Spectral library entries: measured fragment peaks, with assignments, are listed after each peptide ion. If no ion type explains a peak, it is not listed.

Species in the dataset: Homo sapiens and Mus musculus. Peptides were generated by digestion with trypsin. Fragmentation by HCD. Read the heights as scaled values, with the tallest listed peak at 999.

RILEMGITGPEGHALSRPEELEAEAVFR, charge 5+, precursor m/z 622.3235
110.072: 106 "Imm-H" | 120.081: 268 "Imm-F" | 143.118: 118 "int(GI-CO)" | 155.082: 84 "int(GP)" | 157.134: 239 "int(AL-CO)" | 159.076: 69 "int(TG)" |
171.113: 108 "int(GI)" | 173.093: 128 "int(EA-CO)" | 175.119: 154 "y1" | 185.129: 76 "int(AL)" | 187.144: 210 "int(IT-CO)" | 201.087: 110 "int(EA)" |
215.139: 90 "int(IT)" | 322.187: 232 "y2" | 421.254: 179 "y3" | 492.289: 328 "y4" | 512.319: 307 "b4" | 643.362: 119 "b5" |
692.364: 125 "y6" | 700.381: 759 "b6" | 713.021: 314 "y19^3+" | 732.032: 347 "y20^3+" | 732.367: 568 "y20^3+ isotope" | 763.065: 133 "b21^3+" |
765.718: 567 "y21^3+" | 766.051: 999 "y21^3+ isotope" | 806.077: 279 "b22^3+" | 806.417: 484 "b22^3+ isotope" | 813.457: 204 "b7" | 814.437: 82 "y14-H2O^2+" |
829.760: 152 "b23^3+" | 858.947: 221 "y15^2+" | 872.773: 121 "b24^3+" | 927.462: 111 "y16^2+" | 955.976: 108 "y17^2+" | 1020.511: 129 "y18^2+" |
1069.037: 87 "y19^2+"
Reliability: 0.99

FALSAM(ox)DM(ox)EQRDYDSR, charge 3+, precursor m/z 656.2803
120.081: 754 "Imm-F" | 136.076: 999 "Imm-Y" | 175.119: 92 "y1" | 191.118: 497 "a2" | 219.112: 480 "b2" | 262.151: 573 "y2" |
540.244: 60 "y4" | 576.259: 63 "y9-CH4SO^2+" | 608.254: 85 "y9^2+" | 742.808: 177 "y12-CH4SO^2+" | 774.807: 115 "y12^2+" | 775.311: 127 "y12^2+ isotope" |
786.322: 458 "y13-CH4SO^2+" | 787.308: 83 "b13-NH3^2+" | 818.323: 317 "y13^2+" | 842.860: 286 "y14-CH4SO^2+" | 874.871: 232 "y14^2+" | 910.401: 88 "y15^2+"
Reliability: 0.99